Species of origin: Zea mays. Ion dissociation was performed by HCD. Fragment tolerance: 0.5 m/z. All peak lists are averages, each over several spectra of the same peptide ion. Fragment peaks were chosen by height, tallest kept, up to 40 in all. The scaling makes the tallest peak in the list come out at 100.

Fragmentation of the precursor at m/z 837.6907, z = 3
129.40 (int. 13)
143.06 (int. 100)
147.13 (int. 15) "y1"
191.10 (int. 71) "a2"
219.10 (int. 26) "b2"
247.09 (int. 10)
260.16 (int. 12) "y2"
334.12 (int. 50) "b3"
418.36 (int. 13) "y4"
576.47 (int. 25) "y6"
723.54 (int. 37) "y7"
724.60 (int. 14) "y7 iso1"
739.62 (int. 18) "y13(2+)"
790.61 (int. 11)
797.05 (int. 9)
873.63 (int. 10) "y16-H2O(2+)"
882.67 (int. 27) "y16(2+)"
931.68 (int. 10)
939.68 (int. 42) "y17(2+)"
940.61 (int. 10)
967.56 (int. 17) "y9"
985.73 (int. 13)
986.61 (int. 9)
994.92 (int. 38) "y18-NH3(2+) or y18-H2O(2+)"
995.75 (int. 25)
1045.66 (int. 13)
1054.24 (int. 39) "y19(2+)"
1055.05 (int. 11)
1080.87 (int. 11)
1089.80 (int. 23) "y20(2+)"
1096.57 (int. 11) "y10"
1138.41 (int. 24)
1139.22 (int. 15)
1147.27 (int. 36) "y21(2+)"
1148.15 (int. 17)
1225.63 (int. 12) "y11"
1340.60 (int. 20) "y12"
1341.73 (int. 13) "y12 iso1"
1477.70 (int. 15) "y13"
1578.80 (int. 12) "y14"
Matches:
* SMDATQNGQTHDEEEDFGTGTIK [near certain]
Modifications: none